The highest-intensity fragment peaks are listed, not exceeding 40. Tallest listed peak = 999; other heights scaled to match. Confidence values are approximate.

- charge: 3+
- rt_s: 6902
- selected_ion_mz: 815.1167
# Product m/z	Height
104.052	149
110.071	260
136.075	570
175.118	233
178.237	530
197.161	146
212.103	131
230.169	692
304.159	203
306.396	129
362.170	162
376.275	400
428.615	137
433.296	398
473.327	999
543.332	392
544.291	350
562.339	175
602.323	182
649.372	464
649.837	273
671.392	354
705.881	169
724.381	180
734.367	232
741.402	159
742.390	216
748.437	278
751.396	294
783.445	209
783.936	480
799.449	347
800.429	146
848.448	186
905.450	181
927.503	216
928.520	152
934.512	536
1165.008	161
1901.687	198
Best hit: (tmt)-EAIQQQQNQLVWVSEGK(tmt) (99%)
Molecular formula: C102[13C]8H177N27[15N]2O33
Matched intensity: 36%
Bonds covered: 10 of 16
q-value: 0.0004
Source protein: Tight junction protein 1 (TJP1, A0ABI7WLL3)
Location: 1014-1030
Organism: Felis catus
Neutral mass: 2442.328 Da
Order not fixed by the main ion series: E1-I3, Q7-V11
Annotation: 376.275 -> y1 | 433.296 -> y2 | 562.339 -> y3 | 649.372 -> y4 | 748.437 -> y5 | 934.512 -> y6 | 543.332 -> b3 | 671.392 -> b4 | 799.449 -> b5 | 927.503 -> b6 | 230.169 -> tag ion

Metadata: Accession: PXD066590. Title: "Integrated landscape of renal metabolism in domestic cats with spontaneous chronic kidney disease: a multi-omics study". The sample under study is from Felis catus. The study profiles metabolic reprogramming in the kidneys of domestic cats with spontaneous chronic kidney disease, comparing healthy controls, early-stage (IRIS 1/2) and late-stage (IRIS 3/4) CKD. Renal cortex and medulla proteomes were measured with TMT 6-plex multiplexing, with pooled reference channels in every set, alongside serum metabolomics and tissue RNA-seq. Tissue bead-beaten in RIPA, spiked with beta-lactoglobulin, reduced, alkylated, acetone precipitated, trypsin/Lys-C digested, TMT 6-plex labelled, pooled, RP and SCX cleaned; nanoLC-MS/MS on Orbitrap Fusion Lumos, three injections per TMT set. enzyme=trypsin. Spectra from Orbitrap Fusion Lumos.